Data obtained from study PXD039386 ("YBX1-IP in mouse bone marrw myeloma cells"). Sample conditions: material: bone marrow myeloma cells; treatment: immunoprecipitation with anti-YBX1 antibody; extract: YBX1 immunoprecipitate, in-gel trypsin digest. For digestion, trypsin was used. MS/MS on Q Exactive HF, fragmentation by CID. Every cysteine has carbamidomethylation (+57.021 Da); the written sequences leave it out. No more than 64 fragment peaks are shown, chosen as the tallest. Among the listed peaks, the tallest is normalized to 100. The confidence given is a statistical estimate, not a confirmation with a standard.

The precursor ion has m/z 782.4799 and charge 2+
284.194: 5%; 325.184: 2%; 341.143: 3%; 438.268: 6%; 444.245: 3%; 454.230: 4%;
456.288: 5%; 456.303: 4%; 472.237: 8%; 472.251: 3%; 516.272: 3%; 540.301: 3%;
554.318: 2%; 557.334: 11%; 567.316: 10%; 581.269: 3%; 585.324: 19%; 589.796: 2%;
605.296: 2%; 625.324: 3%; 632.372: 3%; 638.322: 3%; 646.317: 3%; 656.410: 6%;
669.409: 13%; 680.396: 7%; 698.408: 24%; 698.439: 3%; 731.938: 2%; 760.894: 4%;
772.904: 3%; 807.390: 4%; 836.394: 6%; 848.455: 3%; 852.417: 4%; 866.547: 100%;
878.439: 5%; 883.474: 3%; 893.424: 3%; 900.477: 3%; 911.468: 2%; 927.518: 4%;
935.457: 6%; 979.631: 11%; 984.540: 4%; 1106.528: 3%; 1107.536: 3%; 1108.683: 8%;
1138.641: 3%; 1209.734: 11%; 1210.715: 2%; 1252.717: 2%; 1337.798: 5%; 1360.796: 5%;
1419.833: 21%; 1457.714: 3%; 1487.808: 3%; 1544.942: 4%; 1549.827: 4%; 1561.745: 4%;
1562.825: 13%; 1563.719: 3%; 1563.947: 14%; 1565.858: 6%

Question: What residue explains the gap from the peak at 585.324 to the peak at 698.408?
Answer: The peaks are 113.084 apart, matching leucine or isoleucine (L/I) with residue mass 113.084.

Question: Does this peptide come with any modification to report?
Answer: No modification to report.

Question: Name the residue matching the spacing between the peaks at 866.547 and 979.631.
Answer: The gap is 113.084, which matches leucine or isoleucine (L/I), residue mass 113.084.

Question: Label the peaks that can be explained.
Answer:
- y8, 866.547
- b7, 698.408
- b6, 585.324
- parent, 1563.947
- y5, 557.334
- y9, 979.631
- y11, 1209.734
- b6-H2O, 567.316
- y10, 1108.683
- b7-H2O, 680.396
- y6, 656.410
- b5-H2O, 438.268
- b5, 456.288
- b3, 284.194
- y13, 1337.798
- y12-NH3++, 632.372

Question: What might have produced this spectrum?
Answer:
1. LLGATELPIVTPALR [99%]